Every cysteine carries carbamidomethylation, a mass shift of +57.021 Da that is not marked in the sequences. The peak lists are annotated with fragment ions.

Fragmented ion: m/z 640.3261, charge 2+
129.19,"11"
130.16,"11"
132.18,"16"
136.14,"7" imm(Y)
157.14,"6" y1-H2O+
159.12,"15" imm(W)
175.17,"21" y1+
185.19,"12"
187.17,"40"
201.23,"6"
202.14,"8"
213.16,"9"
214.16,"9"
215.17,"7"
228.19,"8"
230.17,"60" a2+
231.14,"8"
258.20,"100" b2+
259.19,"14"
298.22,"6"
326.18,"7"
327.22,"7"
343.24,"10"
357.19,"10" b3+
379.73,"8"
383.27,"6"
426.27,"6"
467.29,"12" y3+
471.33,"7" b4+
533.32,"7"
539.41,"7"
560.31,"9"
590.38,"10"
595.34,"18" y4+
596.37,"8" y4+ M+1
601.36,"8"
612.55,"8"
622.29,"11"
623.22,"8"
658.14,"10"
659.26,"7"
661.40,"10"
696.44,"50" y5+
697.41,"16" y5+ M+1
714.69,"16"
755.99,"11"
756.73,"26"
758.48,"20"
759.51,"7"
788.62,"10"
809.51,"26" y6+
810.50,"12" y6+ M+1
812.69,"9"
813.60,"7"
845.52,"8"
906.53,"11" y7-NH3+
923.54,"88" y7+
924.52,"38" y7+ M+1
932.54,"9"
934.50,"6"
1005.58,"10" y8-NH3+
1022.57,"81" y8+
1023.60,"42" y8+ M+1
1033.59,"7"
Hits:
  AWVNLTQYER - 99%
Modified residues: none
Precursor error: +1.5 ppm
Intensity explained: 59%
Bond coverage: 7 of 9
Precursor neutral mass: 1278.638 Da
Stretches of unproven order: A1-W2, Y8-E9

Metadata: The sample was obtained from Trypanosoma brucei. Conditions of this sample: strain: procyclic form 29-13; material: mitochondrial extract; extract: streptavidin pulldown of biotinylated proteins; genotype: RESC6-TurboID, RESC14 RNAi. enzyme=trypsin. Setup: Orbitrap Fusion Lumos, HCD. Fragment masses are of low resolution, good to about 0.5 m/z.